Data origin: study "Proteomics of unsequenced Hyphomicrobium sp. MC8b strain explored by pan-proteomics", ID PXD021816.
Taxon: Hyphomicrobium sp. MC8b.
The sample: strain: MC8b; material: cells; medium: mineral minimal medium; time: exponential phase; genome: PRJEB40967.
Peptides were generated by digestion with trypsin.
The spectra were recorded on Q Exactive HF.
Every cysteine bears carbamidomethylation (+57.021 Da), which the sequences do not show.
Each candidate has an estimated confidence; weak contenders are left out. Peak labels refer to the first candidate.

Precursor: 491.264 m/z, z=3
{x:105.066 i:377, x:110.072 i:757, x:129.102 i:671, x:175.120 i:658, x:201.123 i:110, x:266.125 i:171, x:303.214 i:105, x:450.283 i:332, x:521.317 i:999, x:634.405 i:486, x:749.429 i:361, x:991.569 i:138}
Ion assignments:
175.120  y1
303.214  y2
450.283  y3
521.317  y4
634.405  y5
749.429  y6
991.569  y8
266.125  int. QH
110.072  Imm-H
Putative IDs:
1) SQHQNKDIAFKR - 0.99
Modified residues: none | Monoisotopic mass: 1470.7692 Da | Intensity explained: 78% | Cleavages seen: 7 of 11 | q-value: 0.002 | Protein: Peptide chain release factor 2 (prfB, N0B4S0) | Stretches of unproven order: S1-Q4, N5-K6